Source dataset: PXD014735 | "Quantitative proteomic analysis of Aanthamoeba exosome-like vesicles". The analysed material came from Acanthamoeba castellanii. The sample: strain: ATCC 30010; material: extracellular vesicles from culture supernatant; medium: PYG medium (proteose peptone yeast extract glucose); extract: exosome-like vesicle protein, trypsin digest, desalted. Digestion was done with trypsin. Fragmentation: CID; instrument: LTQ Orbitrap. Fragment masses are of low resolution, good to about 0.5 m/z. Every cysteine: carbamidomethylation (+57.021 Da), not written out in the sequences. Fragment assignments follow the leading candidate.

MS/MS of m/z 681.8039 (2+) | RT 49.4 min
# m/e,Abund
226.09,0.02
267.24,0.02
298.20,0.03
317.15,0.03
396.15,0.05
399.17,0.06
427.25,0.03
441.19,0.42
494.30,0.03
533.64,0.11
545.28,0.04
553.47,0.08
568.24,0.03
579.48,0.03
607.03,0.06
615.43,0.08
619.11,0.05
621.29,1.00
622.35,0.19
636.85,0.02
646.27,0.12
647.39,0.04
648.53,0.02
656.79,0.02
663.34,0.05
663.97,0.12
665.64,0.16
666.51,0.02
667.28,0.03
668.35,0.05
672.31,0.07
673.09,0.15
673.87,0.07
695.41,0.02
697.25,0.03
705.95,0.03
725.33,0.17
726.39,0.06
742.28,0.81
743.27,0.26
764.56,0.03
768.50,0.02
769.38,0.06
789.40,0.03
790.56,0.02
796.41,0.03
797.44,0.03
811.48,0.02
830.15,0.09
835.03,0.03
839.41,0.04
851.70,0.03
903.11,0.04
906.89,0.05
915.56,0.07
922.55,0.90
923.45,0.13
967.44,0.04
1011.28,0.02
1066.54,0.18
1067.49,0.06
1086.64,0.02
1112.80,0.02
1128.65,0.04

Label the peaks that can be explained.
396.15 -> y3; 441.19 -> b3; 621.29 -> y5; 622.35 -> y5 isotope; 673.09 -> prec-H2O²⁺; 725.33 -> b6-NH3; 726.39 -> b6-NH3 isotope; 742.28 -> b6; 743.27 -> b6 isotope; 768.50 -> y6; 839.41 -> b7; 922.55 -> y8; 923.45 -> y8 isotope; 967.44 -> b8; 1066.54 -> b9

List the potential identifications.
1. NYYPGFPQVYD	99%

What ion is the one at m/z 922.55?
m/z 922.55 is y8: the last 8 residues (PGFPQVYD), charge 1+.